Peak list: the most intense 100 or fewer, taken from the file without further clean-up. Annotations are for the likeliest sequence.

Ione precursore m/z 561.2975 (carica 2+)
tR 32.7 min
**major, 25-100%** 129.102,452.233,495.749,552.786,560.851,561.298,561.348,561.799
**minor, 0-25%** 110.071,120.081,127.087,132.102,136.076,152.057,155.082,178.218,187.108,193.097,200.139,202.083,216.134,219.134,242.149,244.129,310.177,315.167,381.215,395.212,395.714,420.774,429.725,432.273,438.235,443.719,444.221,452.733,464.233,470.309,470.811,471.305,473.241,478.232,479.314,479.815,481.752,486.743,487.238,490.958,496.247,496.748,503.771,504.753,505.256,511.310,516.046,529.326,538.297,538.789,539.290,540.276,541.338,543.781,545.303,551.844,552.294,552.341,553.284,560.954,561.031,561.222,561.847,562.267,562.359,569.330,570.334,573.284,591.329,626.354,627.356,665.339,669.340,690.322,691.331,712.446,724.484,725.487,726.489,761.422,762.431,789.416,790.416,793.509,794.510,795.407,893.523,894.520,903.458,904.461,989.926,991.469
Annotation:
132.102  y1
219.134  y2
690.322  y6
432.273  b3
569.330  b4
626.354  b5
789.416  b6
395.212  b6 2+
903.458  b7
452.233  b7 2+
495.749  b8 2+
315.167  y3-H2O
478.232  y4-H2O
443.719  b7-NH3 2+
486.743  b8-H2O 2+
487.238  b8-NH3 2+
541.338  a4
761.422  a6
552.294  precursor-H2O 2+
552.786  precursor-NH3 2+
561.298  precursor 2+
202.083  internal NS
110.071  Imm-H
120.081  Imm-F
136.076  Imm-Y
395.714  b6 2+ iso1
444.221  b7-NH3 2+ iso1
452.733  b7 2+ iso1
496.247  b8 2+ iso1
496.748  b8 2+ iso2
553.284  precursor-NH3 2+ iso1
561.799  precursor 2+ iso1
570.334  b4 iso1
627.356  b5 iso1
691.331  y6 iso1
762.431  a6 iso1
790.416  b6 iso1
904.461  b7 iso1
Matches:
  RKFHGYNSL (99%)
Modified residues: none; Formula: C51H76N16O13; Theoretical neutral mass: 1120.5778 Da; Intensity explained: 56%; Backbone bonds with an ion: 6 of 8; Protein: Monoacylglycerol lipase ABHD2 (ABHD2, P08910); Residues: 309-317; Observed mass: 1120.580 Da; Order not fixed by the main ion series: R1-F3

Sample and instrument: The biological material was derived from Homo sapiens. Conditions of this sample: extract: HLA-I bound peptides (immunoprecipitation). There was no protease digestion in this experiment. Run on Orbitrap Fusion Lumos, fragmented with HCD.